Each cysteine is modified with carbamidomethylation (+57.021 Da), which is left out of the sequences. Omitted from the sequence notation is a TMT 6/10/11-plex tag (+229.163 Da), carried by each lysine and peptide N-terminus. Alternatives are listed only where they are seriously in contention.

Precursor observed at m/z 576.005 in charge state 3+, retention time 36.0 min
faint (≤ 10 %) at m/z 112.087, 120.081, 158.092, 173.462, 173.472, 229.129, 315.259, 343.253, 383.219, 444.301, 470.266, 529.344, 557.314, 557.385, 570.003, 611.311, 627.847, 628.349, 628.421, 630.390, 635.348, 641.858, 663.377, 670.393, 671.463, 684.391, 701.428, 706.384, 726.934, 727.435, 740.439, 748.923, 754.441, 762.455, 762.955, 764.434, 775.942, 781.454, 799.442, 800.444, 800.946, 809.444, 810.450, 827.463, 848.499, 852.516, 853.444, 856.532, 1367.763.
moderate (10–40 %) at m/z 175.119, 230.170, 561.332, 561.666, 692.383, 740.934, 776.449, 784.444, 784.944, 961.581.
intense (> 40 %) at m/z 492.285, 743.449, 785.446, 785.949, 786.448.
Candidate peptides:
- LTLADLFATGIIAR and a sodium ion in place of a proton (+21.982 Da), position not fixed by the fragments: 90%
Protein match: Elongation factor 1-gamma-like protein (CTHT_0067860, G0SGX0); Protein's organism: Chaetomium thermophilum; Observed mass: 1724.993 Da
Assignments: 112.087 is imm R-NH3; 120.081 is imm F; 158.092 is y1-NH3; 175.119 is y1; 229.129 is y2-NH3; 230.170 is tag ion; 315.259 is a1; 343.253 is b1; 444.301 is b2; 529.344 is y5; 557.385 is b3; 570.003 is prec-H2O³⁺; 628.421 is b4; 630.390 is y6; 641.858 is y12²⁺; 692.383 is y13²⁺; 701.428 is y7; 848.499 is y8; 961.581 is y9; 1367.763 is b11

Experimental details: The sample originates from Thermochaetoides thermophila. Recorded for this sample: strain: CGMCC 3.17990; material: mycelium; medium: CCM medium; time: 3 days growth; temperature: 30, 50 and 55 °C mixed in one TMT set; fraction: 17. The enzyme used for digestion was trypsin. Note that the data were acquired on Q Exactive Plus with HCD fragmentation.